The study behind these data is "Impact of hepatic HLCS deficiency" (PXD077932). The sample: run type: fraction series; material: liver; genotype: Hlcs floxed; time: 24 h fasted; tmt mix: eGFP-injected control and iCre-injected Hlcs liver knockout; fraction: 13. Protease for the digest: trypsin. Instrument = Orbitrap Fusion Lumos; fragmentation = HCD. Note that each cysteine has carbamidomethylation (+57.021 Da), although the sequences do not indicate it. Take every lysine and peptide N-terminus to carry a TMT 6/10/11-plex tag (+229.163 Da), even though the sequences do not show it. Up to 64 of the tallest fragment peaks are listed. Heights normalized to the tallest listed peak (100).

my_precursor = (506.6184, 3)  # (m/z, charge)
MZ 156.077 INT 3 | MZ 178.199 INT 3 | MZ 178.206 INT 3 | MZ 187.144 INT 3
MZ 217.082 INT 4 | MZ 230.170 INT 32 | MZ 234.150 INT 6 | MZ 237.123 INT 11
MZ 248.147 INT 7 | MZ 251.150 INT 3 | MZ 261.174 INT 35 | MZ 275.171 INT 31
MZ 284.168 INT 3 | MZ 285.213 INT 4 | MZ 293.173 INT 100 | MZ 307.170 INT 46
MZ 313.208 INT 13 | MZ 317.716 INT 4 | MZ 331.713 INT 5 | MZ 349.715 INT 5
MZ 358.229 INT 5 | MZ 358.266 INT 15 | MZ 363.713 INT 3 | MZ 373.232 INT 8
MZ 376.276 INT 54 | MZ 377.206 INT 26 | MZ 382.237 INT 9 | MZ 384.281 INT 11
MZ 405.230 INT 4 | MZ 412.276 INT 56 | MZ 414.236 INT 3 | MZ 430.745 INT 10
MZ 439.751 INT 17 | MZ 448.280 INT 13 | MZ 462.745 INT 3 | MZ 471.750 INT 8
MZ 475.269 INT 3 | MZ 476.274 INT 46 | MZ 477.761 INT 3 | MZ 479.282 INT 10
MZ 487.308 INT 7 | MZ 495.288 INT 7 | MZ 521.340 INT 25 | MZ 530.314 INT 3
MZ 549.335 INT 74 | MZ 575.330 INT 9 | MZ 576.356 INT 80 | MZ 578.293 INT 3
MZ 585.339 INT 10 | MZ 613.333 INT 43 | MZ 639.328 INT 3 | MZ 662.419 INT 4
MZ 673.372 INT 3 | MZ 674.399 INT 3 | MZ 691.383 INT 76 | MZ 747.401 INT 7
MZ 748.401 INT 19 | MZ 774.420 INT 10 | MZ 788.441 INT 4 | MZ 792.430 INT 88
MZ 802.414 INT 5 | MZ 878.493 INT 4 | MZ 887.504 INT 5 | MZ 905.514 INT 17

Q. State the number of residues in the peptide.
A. The peptide is 9 residues long.

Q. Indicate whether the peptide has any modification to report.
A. Yes. On the peptide: oxidation on M1.

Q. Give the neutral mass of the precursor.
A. Computed: 1516.833 Da. Method: (m/z − 1.00728) × 3.

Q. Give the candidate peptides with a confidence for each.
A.
1. M[Oxidation]VHLTDAEK: very strong

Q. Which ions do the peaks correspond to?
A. y1+ 376.276 | y3+ 576.356 | y4+ 691.383 | y5+ 792.430 | y6+ 905.514 | b1+ 377.206 | b2+ 476.274 | b3+ 613.333 | b3++ 307.170 | b4++ 363.713 | b5++ 414.236 | b6++ 471.750 | y1-H2O+ 358.266 | y2-H2O+ 487.308 | y4-H2O+ 673.372 | y5-H2O+ 774.420 | y6-H2O+ 887.504 | b2-CH4SO+ 412.276 | b3-CH4SO+ 549.335 | b4-CH4SO+ 662.419 | b5-H2O++ 405.230 | b6-CH4SO+ 878.493 | b6-H2O++ 462.745 | a2+ 448.280 | a3+ 585.339 | int(TD) 217.082 | int(HL) 251.150 | tag ion 230.170